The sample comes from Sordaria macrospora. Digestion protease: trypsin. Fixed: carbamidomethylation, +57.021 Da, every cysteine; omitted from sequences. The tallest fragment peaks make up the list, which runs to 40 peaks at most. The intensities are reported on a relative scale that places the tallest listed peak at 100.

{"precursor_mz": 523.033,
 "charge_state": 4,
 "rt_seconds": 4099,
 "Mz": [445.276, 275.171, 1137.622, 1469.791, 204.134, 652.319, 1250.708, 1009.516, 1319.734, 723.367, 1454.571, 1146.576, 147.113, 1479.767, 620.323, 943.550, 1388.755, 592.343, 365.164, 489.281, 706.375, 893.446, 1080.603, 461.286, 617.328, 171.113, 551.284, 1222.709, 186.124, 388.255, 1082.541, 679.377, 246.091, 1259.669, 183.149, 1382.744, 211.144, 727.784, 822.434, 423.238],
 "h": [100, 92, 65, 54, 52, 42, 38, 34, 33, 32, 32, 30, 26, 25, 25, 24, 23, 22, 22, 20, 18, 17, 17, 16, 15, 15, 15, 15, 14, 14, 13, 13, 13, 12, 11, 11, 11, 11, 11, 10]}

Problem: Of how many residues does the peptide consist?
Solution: 20 residues in total.

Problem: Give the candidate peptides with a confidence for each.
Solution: MGGFKVPILHGLCSFGIAGK - near certain

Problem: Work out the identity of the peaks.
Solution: y_1+ (147.113) | int(GL) (171.113) | int(PI-CO) (183.149) | y_2-H2O+ (186.124) | y_2+ (204.134) | int(PI) (211.144) | b_3+ (246.091) | y_3+ (275.171) | y_4+ (388.255) | y_5+ (445.276) | int(PILH) (461.286) | y_6+ (592.343) | b_6+ (620.323) | y_7+ (679.377) | b_9+ (943.550) | y_10+ (1009.516) | b_10+ (1080.603) | b_11+ (1137.622) | y_11+ (1146.576) | a_12+ (1222.709) | b_12+ (1250.708) | y_14+ (1469.791) | b_14-H2O+ (1479.767)

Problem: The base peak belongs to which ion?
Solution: The ion at m/z 445.276 is y_5+, corresponding to the last 5 residues (GIAGK), charge 1+.

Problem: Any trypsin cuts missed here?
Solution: 1; cleavage was missed after K5.

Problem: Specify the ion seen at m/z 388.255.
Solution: The ion y_4+ gives the peak at m/z 388.255; it corresponds to the last 4 residues (IAGK), charge 1+.